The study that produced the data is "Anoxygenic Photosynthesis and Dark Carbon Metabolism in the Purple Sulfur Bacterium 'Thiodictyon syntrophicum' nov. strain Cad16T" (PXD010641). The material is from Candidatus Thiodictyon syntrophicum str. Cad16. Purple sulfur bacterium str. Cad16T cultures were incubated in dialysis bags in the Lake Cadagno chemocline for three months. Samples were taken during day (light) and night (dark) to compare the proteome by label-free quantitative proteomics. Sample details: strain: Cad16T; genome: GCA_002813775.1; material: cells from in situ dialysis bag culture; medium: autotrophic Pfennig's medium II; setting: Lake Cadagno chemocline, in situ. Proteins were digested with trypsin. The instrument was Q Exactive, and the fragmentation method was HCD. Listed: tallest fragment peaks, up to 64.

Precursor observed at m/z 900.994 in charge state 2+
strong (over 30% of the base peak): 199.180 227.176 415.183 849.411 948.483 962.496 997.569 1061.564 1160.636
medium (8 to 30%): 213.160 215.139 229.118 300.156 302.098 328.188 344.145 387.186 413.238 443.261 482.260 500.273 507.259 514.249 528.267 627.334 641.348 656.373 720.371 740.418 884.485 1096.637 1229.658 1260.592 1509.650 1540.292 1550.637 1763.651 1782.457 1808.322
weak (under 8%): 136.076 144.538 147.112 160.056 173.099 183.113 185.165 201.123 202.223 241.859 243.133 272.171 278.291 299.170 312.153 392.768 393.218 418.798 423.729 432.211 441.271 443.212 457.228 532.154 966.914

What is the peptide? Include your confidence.
LLADDLVLVENVNM(ox)VK - 99%

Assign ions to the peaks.
147.112 y1+ +K
393.218 y3+ +M(ox)V
507.259 y4+ +N
720.371 y6+ +NV
849.411 y7+ +E
948.483 y8+ +V
1061.564 y9+ +L
1160.636 y10+ +V
227.176 b2+ +LL
413.238 b4+ +AD
528.267 b5+ +D
641.348 b6+ +L
740.418 b7+ +V
443.261 y4-CH4SO+
656.373 y6-CH4SO+
884.485 y8-CH4SO+
997.569 y9-CH4SO+
1096.637 y10-CH4SO+
199.180 a2+
500.273 a5+
185.165 int. LV-CO
201.123 int. DL-CO
213.160 int. LV
229.118 int. DL
300.156 int. LAD
302.098 int. ADD
328.188 int. DLV
344.145 int. DDL
415.183 int. LADD
441.271 int. DLVL
443.212 int. DDLV

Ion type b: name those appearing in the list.
b2, b4, b5, b6 and b7.

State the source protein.
Large ribosomal subunit protein uL24 (rplX, A0A2K8UDJ7), residues 27 to 42.